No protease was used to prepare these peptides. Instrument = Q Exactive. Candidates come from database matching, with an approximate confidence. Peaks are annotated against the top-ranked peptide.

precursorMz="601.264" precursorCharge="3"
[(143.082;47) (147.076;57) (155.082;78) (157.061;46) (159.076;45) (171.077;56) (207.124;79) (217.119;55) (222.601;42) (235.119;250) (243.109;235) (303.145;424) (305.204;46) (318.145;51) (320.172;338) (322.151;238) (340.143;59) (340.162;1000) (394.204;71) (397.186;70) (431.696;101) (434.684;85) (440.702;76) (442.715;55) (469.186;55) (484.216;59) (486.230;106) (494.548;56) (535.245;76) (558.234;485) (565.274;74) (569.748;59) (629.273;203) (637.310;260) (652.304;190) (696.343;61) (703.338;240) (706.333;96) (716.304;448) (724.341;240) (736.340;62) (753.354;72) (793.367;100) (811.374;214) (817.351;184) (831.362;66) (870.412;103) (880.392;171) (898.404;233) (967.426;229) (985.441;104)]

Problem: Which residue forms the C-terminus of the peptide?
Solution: Serine, i.e. S.

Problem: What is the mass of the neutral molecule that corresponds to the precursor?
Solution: First m/z − 1.00728, then × 3: 1800.770 Da.

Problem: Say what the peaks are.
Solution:
243.109 → y2
340.162 → y3
558.234 → y5
629.273 → y6
716.304 → y7
817.351 → y8
320.172 → b2
637.310 → b5
724.341 → b6
811.374 → b7
898.404 → b8
985.441 → b9
322.151 → y3-H2O
469.186 → y4-H2O
565.274 → y6-CH4SO
652.304 → y7-CH4SO
753.354 → y8-CH4SO
303.145 → b2-NH3
706.333 → b6-H2O
793.367 → b7-H2O
397.186 → b7-H2O++
880.392 → b8-H2O
440.702 → b8-H2O++
967.426 → b9-H2O
484.216 → b9-H2O++
696.343 → a6
870.412 → a8
143.082 → int AA
155.082 → int PG
159.076 → int SA
207.124 → int PH-CO
235.119 → int PH
318.145 → int PGY

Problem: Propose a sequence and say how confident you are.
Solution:
  YRPGYSSSSTSAAM(ox)PHS: 99%